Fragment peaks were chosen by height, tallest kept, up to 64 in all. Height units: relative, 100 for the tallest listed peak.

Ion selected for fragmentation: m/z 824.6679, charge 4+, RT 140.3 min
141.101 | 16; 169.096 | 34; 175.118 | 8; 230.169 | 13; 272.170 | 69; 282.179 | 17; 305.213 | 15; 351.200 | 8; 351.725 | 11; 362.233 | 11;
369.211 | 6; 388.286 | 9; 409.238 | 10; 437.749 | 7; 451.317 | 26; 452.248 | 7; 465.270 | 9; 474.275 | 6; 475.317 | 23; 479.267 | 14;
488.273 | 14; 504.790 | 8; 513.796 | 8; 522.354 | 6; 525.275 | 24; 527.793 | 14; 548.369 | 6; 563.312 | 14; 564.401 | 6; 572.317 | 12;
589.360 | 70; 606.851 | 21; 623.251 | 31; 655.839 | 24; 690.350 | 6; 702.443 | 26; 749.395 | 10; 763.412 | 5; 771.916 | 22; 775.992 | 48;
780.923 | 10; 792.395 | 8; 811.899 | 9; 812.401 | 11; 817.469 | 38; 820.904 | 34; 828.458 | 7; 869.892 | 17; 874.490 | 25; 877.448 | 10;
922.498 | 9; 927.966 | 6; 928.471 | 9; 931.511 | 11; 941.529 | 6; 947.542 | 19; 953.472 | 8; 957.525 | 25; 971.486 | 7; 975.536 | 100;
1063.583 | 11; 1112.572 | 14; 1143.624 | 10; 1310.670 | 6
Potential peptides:
- (tmtpro)-GLNLDGTPALSTLGGFS(ph)PASK(tmtpro)PSS(ph)PR, 0.90
- (tmtpro)-GLNLDGTPALSTLGGFS(ph)PASK(tmtpro)PS(ph)SPR, 0.10
The doubt is over which residue is modified.
Modifications: a TMTpro tag on the N-terminus, phosphorylation on S17, a TMTpro tag on K21 and phosphorylation on S24
Formula: C126[13C]14H231N33[15N]4O49P2
Calculated monoisotopic mass: 3294.6548 Da
Mass error: -3.7 ppm
Bond coverage: 13 of 25
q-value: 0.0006
Order not shown by the fragments: P8-A9, L10-L13, G14-S17, P18-K21, P22-S24
Peak assignments (first sequence):
975.536  b7
589.360  b3
272.170  y2
817.469  b5
820.904  y13-H3PO4^2
169.096  int(PA)
623.251  y5
702.443  b4
874.490  b6
957.525  b7-H2O
525.275  y5-H3PO4
655.839  y9^2
475.317  b2
606.851  y9-H3PO4^2
947.542  a7
282.179  int(PAL)
869.892  y13^2
141.101  int(PA-CO)
305.213  cleaved tag
362.233  b1
877.448  y14-H3PO4^2
1143.624  b9
928.471  y15-H3PO4^2 isotope
792.395  y12-H3PO4^2
175.118  y1
971.486  y16-H3PO4^2
369.211  int(PALS)
927.966  y15-H3PO4^2
690.350  y10-H3PO4^2
1310.670  y9

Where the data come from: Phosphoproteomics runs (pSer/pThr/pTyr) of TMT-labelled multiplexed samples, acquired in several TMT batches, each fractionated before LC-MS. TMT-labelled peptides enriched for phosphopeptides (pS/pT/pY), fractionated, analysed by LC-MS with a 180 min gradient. Conditions of this sample: fraction: 6. enzyme=trypsin. Spectra were acquired by HCD fragmentation.